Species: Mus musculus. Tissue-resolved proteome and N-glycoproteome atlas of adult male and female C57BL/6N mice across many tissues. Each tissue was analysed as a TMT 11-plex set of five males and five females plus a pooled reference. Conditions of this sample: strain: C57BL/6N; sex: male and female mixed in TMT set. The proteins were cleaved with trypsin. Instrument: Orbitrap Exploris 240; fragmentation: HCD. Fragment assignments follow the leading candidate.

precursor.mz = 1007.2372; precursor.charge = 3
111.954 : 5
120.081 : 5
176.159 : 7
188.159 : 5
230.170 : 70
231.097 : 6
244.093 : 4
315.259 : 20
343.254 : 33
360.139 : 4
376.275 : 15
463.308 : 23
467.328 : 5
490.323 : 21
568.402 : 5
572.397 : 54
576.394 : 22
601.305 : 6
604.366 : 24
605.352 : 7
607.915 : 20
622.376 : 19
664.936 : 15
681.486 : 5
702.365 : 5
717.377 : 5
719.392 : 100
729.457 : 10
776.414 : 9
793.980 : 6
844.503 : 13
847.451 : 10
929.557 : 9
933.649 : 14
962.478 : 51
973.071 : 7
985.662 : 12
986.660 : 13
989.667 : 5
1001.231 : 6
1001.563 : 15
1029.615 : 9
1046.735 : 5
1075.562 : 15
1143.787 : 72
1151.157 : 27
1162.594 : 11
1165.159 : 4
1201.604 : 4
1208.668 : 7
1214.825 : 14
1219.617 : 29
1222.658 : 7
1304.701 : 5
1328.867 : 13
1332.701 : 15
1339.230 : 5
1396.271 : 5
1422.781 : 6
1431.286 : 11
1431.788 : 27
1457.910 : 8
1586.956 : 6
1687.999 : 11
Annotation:
m/z 120.08: imm. F
m/z 230.17: cleaved tag
m/z 231.10: internal TE
m/z 244.09: internal EN
m/z 315.26: a1
m/z 343.25: b1
m/z 360.14: internal TEE
m/z 376.28: y1
m/z 463.31: y2
m/z 467.33: y4^2+
m/z 490.32: b2
m/z 568.40: internal PLK(+229.16)
m/z 572.40: y6^2+
m/z 576.39: y3
m/z 604.37: b3
m/z 607.92: y7^2+
m/z 664.94: y8^2+
m/z 681.49: internal PLK(+229.16)L
m/z 702.37: b4-NH3
m/z 719.39: b4
m/z 729.46: y9^2+
m/z 776.41: b5
m/z 793.98: y10^2+
m/z 844.50: y11^2+
m/z 847.45: b6
m/z 929.56: y13^2+
m/z 933.65: y4
m/z 962.48: b7
m/z 973.07: y14^2+
m/z 1001.23: prec-H2O^3+
m/z 1001.56: prec-NH3^3+
m/z 1029.62: y15^2+
m/z 1046.74: y5
m/z 1075.56: b8
m/z 1143.79: y6
m/z 1151.16: y18^2+
m/z 1162.59: b9
m/z 1201.60: b10-H2O
m/z 1208.67: y19^2+
m/z 1214.83: y7
m/z 1219.62: b10
m/z 1222.66: b19^2+
m/z 1304.70: a11
m/z 1328.87: y8
m/z 1332.70: b11
m/z 1339.23: y21^2+
m/z 1457.91: y9
m/z 1586.96: y10
m/z 1688.00: y11
Shortlist:
* (+229.16)-IFNN(+0.98)GADLSGITEENAPLK(+229.16)LSK(+229.16) [secure]
PTMs: a TMT 6/10/11-plex tag on the N-terminus, deamidation on N4, a TMT 6/10/11-plex tag on K19 and a TMT 6/10/11-plex tag on K22
Matched intensity: 86%
Backbone bonds with an ion: 21 of 21
Observed mass: 3018.690 Da
Residues whose order the peaks leave open: none